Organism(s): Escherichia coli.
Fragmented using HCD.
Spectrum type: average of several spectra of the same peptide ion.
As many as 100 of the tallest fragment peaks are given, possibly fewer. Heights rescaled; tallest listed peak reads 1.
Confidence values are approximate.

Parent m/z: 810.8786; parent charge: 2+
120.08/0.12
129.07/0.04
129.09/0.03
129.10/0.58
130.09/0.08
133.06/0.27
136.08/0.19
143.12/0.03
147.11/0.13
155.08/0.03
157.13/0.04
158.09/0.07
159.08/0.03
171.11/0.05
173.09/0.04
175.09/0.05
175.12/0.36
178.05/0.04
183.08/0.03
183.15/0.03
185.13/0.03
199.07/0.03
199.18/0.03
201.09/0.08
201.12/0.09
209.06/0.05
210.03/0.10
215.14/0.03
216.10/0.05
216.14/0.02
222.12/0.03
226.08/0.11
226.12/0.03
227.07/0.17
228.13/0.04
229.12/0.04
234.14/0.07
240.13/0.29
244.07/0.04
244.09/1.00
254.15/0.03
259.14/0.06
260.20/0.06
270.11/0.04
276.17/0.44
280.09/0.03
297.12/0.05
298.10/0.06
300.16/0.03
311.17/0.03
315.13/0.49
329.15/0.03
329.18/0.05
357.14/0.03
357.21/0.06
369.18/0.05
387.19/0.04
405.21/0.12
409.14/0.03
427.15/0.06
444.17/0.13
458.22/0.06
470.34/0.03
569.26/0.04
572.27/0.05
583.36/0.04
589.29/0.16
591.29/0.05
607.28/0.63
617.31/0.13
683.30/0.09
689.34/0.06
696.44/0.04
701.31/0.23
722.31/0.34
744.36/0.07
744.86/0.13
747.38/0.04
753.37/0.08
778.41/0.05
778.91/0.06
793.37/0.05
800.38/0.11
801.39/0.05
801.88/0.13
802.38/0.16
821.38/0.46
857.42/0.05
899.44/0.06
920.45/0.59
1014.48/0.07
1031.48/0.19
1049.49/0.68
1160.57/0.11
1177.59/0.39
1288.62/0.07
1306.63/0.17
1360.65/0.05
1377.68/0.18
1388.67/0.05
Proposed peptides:
1. DQAEKEVVDW[Oxidation]ETR (confidence 99%)
PTMs: oxidation on W10
Calculated monoisotopic mass: 1619.7427 Da
Intensity explained: 70%
From protein: UPF0337 protein YjbJ (yjbJ, P68206)
Position in protein: 52-64
Stretches of unproven order: none
Assignments:
244.09	b2
1049.49	y8
607.28	y4
920.45	y7
315.13	b3
821.38	y6
276.17	y2
1177.59	y9
175.12	y1
722.31	y5
701.31	b6
1031.48	y8-H2O
1377.68	y11
227.07	b2-NH3
1306.63	y10
802.38	precursor-H2O^2 iso1
744.86	y12-NH3^2
801.88	precursor-H2O^2
444.17	b4
405.21	y3
226.08	b2-H2O
800.38	b7
201.12	internal-EV-CO
683.30	b6-H2O
201.09	internal-AE
753.37	y12^2
1288.62	y10-H2O
158.09	y1-NH3
1014.48	b9
744.36	y12-H2O^2
689.34	y11^2
298.10	b3-NH3
357.21	internal-KEV
259.14	y2-NH3
458.22	internal-AEKE
899.44	b8
427.15	b4-NH3
216.10	a2
801.39	b7 iso1
297.12	b3-H2O
329.18	internal-AEK
572.27	b5
387.19	y3-H2O
229.12	internal-EV
173.09	internal-AE-CO
311.17	internal-AEK-H2O
183.08	internal-AE-H2O
329.15	internal-QAE